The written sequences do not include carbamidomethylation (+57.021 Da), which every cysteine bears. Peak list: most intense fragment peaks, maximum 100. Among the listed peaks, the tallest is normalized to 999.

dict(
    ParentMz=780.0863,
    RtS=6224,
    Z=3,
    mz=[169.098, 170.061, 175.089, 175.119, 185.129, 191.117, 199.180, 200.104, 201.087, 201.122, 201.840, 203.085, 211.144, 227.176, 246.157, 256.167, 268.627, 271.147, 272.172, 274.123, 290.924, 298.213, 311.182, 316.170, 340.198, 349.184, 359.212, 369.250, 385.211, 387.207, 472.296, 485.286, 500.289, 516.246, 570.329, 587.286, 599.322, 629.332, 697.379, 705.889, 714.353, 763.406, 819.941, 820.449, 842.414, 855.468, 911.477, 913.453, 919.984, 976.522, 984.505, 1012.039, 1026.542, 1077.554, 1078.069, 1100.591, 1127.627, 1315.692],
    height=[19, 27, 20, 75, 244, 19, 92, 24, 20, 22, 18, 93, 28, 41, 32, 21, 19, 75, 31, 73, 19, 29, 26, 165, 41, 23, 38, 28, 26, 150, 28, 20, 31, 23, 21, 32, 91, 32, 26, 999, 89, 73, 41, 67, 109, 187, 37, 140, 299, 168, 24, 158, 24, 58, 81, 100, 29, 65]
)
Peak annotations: y1+ at 175.119 | y3+ at 349.184 | y10+ at 1100.591 | y13++ at 705.889 | y14++ at 763.406 | y15++ at 819.941 | y16++ at 855.468 | y17++ at 919.984 | y18++ at 976.522 | y19++ at 1012.039 | y20++ at 1077.554 | b2+ at 185.129 | b3+ at 316.170 | b4+ at 387.207 | b5+ at 500.289 | b6+ at 629.332 | y13-NH3++ at 697.379 | y17-NH3++ at 911.477 | a4+ at 359.212 | a5+ at 472.296 | internal AM-CO at 175.089 | internal LL-CO at 199.180 | internal EA at 201.087 | internal AM at 203.085 | internal PL at 211.144 | internal LL at 227.176 | internal AMA at 274.123 | internal PGR at 311.182 | internal ALEA at 385.211 | y15++ iso1 at 820.449
Candidate peptides:
* LAMALEALDPGRPLLVEAESSR (almost certain, 99%)
PTMs: none; Formula: C101H172N28O33S; Calculated mass: 2337.2362 Da; Explained intensity: 74%; Backbone bonds with an ion: 11 of 21; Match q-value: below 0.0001; Source protein: Rhodanese domain protein (Pden_0523, A1AZE1); Residues: 198-219; Organism: Paracoccus denitrificans; Precursor neutral mass: 2337.237 Da; Order taken from the database: L1-A2, P10-R12, P13-E19

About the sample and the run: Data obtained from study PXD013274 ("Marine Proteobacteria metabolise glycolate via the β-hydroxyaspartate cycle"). Species sampled: Paracoccus denitrificans PD1222. Conditions of this sample: strain: PD1222; material: cells; time: mid-exponential phase; extract: SDS lysate, tryptic peptides (SP3). The digestion used trypsin. The instrument in this experiment was Q Exactive.